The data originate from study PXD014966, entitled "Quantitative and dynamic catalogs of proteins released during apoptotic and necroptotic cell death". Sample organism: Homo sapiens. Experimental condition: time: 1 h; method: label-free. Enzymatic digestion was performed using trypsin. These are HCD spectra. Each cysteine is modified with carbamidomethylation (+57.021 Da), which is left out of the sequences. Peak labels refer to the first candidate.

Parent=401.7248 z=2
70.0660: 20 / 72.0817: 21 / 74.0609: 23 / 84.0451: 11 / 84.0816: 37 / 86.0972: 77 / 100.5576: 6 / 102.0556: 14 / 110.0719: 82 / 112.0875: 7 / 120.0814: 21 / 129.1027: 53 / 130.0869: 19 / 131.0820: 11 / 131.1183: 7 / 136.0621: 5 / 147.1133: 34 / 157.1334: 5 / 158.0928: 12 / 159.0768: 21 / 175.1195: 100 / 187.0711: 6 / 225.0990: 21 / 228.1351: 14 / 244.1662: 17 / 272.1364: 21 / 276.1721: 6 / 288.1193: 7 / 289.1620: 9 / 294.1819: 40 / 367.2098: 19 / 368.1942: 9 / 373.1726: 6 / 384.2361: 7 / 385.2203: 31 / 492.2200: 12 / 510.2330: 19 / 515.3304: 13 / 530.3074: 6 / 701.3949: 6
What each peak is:
175.1195 → y1
289.1620 → y2
515.3304 → y4
701.3949 → y6
159.0768 → b2
288.1193 → b3
158.0928 → y1-17
272.1364 → y2-17
384.2361 → y3-18
385.2203 → y3-17
74.0609 → a1
131.0820 → a2
84.0451 → imm(E-18)
86.0972 → imm(L/I)
102.0556 → imm(E)
112.0875 → imm(R-17)
Proposed peptides:
#1 TGELINR, probability 99%
Modified residues: none
Formula: C33H59N11O12
Calculated monoisotopic mass: 801.4345 Da
Precursor mass error: +0.7 ppm
Explained intensity: 43%
Bond coverage: 5 of 6
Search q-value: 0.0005
Taxon: Homo sapiens
Observed mass: 801.435 Da
Order taken from the database: none